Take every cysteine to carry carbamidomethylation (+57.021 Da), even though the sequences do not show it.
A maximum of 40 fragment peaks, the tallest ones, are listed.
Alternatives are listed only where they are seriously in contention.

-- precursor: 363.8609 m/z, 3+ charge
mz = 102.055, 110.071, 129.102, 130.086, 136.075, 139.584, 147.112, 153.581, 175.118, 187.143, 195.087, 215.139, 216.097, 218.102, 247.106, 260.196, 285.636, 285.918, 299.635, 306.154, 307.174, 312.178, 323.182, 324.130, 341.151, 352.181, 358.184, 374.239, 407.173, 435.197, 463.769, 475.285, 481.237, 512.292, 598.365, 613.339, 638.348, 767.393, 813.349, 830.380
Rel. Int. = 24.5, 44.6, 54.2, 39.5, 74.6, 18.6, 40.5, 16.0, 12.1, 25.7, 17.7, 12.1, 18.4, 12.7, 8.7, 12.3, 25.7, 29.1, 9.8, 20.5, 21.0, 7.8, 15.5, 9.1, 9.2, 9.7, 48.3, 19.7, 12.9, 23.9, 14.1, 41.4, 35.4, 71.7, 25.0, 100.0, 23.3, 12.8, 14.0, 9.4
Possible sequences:
1. KGHEYTNIK (confidence 0.99)
Mods: none; Theoretical neutral mass: 1088.5615 Da; Explained intensity: 62%; Backbone bonds with an ion: 7 of 8; Measured neutral mass: 1088.561 Da; Order not fixed by the main ion series: G2-H3
Annotated peaks:
102.055  E immonium
110.071  H immonium
129.102  y1-H2O
130.086  y1-NH3
136.075  Y immonium
147.112  y1
153.581  b3-NH3 2+
195.087  int. GH
216.097  int. TN
218.102  b4-NH3 2+
260.196  y2
299.635  b5-NH3 2+
306.154  b3-NH3
323.182  b3
324.130  int. GHE
358.184  p-NH3 3+
374.239  y3
407.173  b7-NH3 2+
435.197  b4-NH3
475.285  y4
481.237  y8 2+
638.348  y5
767.393  y6
813.349  b7-NH3
830.380  b7

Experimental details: Sample from Homo sapiens. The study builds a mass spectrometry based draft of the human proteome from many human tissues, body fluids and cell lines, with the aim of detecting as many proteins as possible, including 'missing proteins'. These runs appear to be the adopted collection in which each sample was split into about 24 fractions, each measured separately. Proteolysis was carried out with trypsin. Fragmentation type: HCD.